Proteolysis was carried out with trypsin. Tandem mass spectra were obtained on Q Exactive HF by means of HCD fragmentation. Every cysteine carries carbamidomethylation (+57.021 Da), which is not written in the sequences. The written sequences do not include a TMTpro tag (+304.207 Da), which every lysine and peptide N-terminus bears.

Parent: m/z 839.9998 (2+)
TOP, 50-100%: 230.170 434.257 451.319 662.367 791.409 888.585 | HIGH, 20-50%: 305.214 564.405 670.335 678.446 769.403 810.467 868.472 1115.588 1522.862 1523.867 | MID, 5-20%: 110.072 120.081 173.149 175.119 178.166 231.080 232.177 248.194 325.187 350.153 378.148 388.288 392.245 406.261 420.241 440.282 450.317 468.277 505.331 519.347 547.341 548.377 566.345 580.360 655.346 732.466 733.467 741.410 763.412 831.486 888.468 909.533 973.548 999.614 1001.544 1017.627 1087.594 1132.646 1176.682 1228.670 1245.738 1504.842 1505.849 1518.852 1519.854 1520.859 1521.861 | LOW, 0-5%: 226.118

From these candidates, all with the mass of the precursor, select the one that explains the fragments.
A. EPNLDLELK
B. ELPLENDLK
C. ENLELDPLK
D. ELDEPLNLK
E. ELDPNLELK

Answer: D
The counts of b and y ions that match are 6 for A, 8 for B, 7 for C, 15 for D and 10 for E.

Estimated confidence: high
Ions assigned:
- y1, 451.32
- b3, 662.37
- b4, 791.41
- y5, 888.59
- b1, 434.26
- tag ion, 305.21
- y3, 678.45
- y2, 564.41
- b7, 1115.59
- b2, 547.34
- b6, 1001.54
- y6, 1017.63
- a1, 406.26
- a4, 763.41
- b8, 1228.67
- int PLN, 325.19
- b5, 888.47
- y6-H2O, 999.61
- y8, 1245.74
- y7, 1132.65
- a6, 973.55
- precursor-NH3(2+), 831.49
- a7, 1087.59
- a2, 519.35